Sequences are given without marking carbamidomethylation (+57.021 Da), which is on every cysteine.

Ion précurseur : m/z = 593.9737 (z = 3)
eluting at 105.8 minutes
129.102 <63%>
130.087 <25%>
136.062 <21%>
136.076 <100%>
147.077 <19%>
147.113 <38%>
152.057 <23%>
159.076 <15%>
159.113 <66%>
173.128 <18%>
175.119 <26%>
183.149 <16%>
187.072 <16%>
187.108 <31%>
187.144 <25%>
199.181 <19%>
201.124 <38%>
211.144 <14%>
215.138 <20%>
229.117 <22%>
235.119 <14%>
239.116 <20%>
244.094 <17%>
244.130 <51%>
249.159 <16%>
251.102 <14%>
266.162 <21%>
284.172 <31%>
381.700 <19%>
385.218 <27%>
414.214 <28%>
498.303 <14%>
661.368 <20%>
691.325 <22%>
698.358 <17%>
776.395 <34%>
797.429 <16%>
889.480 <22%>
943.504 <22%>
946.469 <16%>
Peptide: YLHYNVTLDYLTHK, high
PTMs: none
Chemical formula: C84H122N20O23
Calculated monoisotopic mass: 1778.8992 Da
Precursor mass error: +0.1 ppm
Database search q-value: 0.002
Measured neutral mass: 1778.899 Da
Order not shown by the fragments: Y1-H3, Y4-N5, V6-T7
Identified fragments: 129.102 y1-18 | 130.087 y1-17 | 136.076 imm Y | 147.113 y1 | 249.159 a2 | 266.162 y2-18 | 284.172 y2 | 385.218 y3 | 414.214 b3 | 498.303 y4 | 661.368 y5 | 691.325 b5 | 698.358 b11^2+ | 776.395 y6 | 889.480 y7

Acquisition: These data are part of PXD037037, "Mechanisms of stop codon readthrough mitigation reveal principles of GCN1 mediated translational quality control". Species in the dataset: Caenorhabditis elegans and Homo sapiens. Proteins were digested with trypsin. Instrument: Q Exactive HF, HCD.